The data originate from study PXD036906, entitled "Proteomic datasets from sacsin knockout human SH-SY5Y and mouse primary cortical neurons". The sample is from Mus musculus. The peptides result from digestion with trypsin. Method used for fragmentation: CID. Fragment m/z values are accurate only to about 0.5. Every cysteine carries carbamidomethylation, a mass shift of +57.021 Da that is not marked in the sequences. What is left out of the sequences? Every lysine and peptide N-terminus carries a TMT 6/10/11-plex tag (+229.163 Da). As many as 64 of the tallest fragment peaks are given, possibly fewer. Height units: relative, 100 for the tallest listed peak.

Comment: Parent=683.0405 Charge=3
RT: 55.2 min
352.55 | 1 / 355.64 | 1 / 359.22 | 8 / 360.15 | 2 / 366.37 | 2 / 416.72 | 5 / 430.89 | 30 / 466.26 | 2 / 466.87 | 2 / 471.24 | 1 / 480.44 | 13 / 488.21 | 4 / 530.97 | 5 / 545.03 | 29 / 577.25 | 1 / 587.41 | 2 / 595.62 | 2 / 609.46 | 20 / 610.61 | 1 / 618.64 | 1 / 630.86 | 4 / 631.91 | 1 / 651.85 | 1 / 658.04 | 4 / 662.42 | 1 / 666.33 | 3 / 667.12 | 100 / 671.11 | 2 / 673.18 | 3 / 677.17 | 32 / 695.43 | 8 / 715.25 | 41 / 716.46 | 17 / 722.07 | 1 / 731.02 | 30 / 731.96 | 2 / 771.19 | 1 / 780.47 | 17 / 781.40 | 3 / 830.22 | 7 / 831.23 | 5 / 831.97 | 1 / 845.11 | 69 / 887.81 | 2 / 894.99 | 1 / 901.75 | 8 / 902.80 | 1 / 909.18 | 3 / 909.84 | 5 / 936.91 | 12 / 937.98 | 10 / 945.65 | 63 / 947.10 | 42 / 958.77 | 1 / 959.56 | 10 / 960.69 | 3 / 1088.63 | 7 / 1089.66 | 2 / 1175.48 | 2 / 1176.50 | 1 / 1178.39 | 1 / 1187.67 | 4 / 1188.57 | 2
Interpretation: GKSEVEEN[Deamidated]GAVEIAR
Assignment confidence: 0.95
Formula: C81[13C]8H149N21[15N]2O31
Theoretical neutral mass: 2046.0999 Da
Precursor error: -0.1 ppm
Explained intensity: 68%
Bonds covered: 9 of 14
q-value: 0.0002
Neutral mass: 2046.100 Da
Order not shown by the fragments: G1-E4, V5-E7
Matched peaks: y3 = 359.22; y4 = 488.21; y7 = 715.25; y8 = 830.22; y11 = 1187.67; b4²⁺ = 430.89; b7²⁺ = 609.46; b8²⁺ = 667.12; b9²⁺ = 695.43; b10²⁺ = 731.02; b11²⁺ = 780.47; b12²⁺ = 845.11; b13²⁺ = 901.75; b14²⁺ = 936.91; y9²⁺ or b5²⁺ = 480.44; y10²⁺ or b6²⁺ = 545.03; b5 or y9 = 959.56; precursor-H2O³⁺ = 677.17; y3+i = 360.15; y8+i = 831.23; y11+i = 1188.57